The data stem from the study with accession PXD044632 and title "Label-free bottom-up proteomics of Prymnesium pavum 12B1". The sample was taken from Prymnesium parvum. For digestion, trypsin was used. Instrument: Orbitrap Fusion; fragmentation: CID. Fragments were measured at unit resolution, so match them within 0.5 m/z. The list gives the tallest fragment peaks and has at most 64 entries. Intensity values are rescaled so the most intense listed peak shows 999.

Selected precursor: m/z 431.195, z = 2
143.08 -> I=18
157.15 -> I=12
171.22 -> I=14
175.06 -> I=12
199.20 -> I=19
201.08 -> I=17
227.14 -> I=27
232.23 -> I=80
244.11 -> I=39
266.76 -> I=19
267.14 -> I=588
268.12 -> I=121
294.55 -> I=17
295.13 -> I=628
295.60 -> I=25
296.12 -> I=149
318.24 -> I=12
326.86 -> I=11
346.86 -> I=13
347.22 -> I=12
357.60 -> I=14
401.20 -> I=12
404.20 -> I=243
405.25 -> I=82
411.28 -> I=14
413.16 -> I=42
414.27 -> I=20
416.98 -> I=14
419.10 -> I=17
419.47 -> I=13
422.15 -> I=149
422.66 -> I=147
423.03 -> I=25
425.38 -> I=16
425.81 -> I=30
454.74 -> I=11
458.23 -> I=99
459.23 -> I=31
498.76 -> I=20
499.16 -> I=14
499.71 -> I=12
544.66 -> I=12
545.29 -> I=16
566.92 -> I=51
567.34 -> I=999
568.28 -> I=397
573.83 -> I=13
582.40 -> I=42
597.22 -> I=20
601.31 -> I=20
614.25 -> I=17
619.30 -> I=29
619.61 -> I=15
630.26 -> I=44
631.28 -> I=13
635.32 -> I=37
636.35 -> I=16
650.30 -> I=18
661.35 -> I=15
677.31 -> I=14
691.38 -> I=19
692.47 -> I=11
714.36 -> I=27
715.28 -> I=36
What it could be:
* FFYGDGR: high, 99%
Modifications: none | Formula: C41H52N10O11 | Monoisotopic mass: 860.3817 Da | Protein match: V-type proton ATPase subunit a (AB1Y20_021583, A0AB34JLY0) | Taxon: Prymnesium parvum | Precursor neutral mass: 860.375 Da | Order not fixed by the main ion series: G4-D5, G6-R7
Peaks accounted for: y5 at 567.34; b2 at 295.13; a2 at 267.14; y5 M+1 at 568.28; y4 at 404.20; precursor-H2O²⁺ at 422.15; b3 at 458.23; y4 M+1 at 405.25; y2 at 232.23; b5 at 630.26; b3 M+1 at 459.23; y6 at 714.36; b5 M+1 at 631.28